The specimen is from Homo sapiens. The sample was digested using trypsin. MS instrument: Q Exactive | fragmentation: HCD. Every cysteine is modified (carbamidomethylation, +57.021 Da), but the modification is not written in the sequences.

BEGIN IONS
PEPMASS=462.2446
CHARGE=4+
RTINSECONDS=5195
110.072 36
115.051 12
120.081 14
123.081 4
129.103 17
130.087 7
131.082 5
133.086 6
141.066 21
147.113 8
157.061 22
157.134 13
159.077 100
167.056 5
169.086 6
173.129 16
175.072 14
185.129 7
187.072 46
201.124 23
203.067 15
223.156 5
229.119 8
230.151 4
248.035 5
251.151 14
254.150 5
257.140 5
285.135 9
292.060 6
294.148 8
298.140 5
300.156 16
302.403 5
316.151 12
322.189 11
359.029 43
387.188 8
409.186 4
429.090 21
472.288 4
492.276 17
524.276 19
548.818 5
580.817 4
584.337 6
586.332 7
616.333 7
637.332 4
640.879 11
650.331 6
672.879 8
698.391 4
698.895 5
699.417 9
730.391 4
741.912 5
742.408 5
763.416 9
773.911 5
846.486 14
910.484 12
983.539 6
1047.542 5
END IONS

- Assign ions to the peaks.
  - 159.077: a2
- 187.072: b2
- 110.072: immonium H
- 201.124: internal-LS
- 524.276: y7^2+
- 492.276: y7-64^2+
- 129.103: y1-18
- 173.129: internal-LS-28
- 300.156: b3
- 203.067: internal-SD
- 251.151: internal-LH
- 175.072: internal-SD-28
- 846.486: y6-64
- 120.081: immonium F
- 157.134: internal-AL-28
- 910.484: y6
- 316.151: internal-LSD
- 640.879: y10-64^2+
- 322.189: internal-ALH
- 763.416: y5
- 285.135: internal-HF
- 699.417: y5-64
- 229.119: internal-DL
- 387.188: b4
- 294.148: y2
- 672.879: y10^2+
- 147.113: y1
- 616.333: y9^2+
- 185.129: internal-AL
- 130.087: y1-17
- 586.332: y4-64
- 983.539: y7-64
- 650.331: y4
- 584.337: y9-64^2+
- 298.140: internal-LSD-18
- 742.408: y12-64^2+ isotope
- 741.912: y12-64^2+
- 773.911: y12^2+
- 1047.542: y7
- 698.895: y11-64^2+ isotope
- 257.140: internal-HF-28
- 223.156: internal-LH-28
- 548.818: y8-64^2+
- 230.151: y2-64
- 472.288: y3-64
- 730.391: y11^2+
- 698.391: y11-64^2+
- 580.817: y8^2+

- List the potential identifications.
  DALSDLALHFLNK[GG]M[Oxidation]K
Probability: 0.99

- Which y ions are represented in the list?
  y1, y2, y4, y5, y6, y7, y8, y9, y10, y11 and y12.

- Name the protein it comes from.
  T-complex protein 1 subunit delta (CCT4, P50991), residues 307 to 321.

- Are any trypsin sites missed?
  No missed cleavages.